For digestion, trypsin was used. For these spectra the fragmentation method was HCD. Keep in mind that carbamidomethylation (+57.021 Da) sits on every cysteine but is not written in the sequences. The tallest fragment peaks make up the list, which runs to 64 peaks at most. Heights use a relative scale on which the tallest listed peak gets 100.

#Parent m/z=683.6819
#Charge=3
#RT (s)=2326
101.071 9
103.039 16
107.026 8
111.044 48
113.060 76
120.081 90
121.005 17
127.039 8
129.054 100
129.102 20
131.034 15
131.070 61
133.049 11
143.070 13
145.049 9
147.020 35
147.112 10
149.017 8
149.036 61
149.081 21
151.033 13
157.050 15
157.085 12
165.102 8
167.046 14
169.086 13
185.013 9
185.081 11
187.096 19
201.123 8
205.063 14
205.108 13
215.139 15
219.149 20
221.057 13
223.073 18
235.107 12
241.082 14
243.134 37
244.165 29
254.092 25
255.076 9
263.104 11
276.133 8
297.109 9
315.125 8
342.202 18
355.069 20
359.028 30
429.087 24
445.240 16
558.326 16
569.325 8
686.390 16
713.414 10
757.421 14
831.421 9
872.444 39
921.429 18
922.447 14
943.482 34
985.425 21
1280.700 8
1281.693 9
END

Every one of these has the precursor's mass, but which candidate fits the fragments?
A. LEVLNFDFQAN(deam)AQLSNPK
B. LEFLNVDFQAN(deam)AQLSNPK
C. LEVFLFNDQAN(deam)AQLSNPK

A, namely LEVLNFDFQAN(deam)AQLSNPK. Matching b and y ions: 12 for A, 10 for B and 10 for C.

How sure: 0.99
Assignments: 120.081 -> F immonium, 872.444 -> y(8), 243.134 -> b(2), 943.482 -> y(9), 244.165 -> y(2), 129.102 -> y(1)-H2O, 342.202 -> b(3), 686.390 -> y(6), 445.240 -> y(4), 558.326 -> y(5), 215.139 -> a(2), 757.421 -> y(7), 147.112 -> y(1), 101.071 -> Q immonium, 831.421 -> b(7), 569.325 -> b(5)